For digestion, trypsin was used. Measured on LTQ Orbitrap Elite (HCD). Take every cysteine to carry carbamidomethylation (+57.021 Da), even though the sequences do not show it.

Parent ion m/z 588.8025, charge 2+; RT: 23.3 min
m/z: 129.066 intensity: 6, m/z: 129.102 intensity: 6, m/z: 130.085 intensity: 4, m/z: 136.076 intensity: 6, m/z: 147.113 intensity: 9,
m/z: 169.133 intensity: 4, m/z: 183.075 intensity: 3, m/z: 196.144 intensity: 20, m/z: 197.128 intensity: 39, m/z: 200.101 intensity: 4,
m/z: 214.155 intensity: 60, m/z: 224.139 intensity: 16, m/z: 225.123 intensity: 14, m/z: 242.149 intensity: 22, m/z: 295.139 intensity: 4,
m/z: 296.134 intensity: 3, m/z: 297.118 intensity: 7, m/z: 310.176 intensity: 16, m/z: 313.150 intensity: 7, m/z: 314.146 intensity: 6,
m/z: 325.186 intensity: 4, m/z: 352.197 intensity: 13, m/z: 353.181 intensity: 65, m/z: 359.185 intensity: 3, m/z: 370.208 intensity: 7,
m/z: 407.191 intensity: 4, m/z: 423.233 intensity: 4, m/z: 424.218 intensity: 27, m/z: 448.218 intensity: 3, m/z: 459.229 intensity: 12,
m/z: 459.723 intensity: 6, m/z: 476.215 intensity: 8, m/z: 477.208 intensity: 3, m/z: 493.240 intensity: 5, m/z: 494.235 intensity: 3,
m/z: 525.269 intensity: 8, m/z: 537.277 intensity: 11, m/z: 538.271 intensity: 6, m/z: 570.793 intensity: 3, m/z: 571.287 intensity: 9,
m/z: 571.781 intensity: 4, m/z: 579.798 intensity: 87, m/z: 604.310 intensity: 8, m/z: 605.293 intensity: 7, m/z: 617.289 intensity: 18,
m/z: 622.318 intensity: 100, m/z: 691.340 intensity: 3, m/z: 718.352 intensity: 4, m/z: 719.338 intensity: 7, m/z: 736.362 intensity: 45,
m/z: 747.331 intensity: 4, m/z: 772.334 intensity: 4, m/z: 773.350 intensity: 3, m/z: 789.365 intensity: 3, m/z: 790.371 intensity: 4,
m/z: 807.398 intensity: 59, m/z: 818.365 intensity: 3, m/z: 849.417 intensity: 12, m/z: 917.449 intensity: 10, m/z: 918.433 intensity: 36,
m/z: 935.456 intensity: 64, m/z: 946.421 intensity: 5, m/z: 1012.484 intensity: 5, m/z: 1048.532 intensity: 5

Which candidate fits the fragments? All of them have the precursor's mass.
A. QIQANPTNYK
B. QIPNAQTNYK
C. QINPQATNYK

The answer is A, QIQANPTNYK. For the b and y ions, the match counts are 11 for A, 7 for B and 7 for C.

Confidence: near certain
Fragment ions:
147.113  y1
310.176  y2
424.218  y3
525.269  y4
622.318  y5
736.362  y6
807.398  y7
935.456  y8
1048.532  y9
242.149  b2
370.208  b3
129.102  y1-H2O
130.085  y1-NH3
407.191  y3-NH3
604.310  y5-H2O
605.293  y5-NH3
718.352  y6-H2O
719.338  y6-NH3
790.371  y7-NH3
917.449  y8-H2O
918.433  y8-NH3
459.229  y8-H2O^2+
459.723  y8-NH3^2+
224.139  b2-H2O
225.123  b2-NH3
352.197  b3-H2O
353.181  b3-NH3
423.233  b4-H2O
537.277  b5-H2O
849.417  b8-H2O
1012.484  b9-H2O
214.155  a2
579.798  prec-H2O^2+
200.101  internal QA
295.139  internal NPT-H2O
313.150  internal NPT
314.146  internal QAN
476.215  internal PTNY
136.076  imm. Y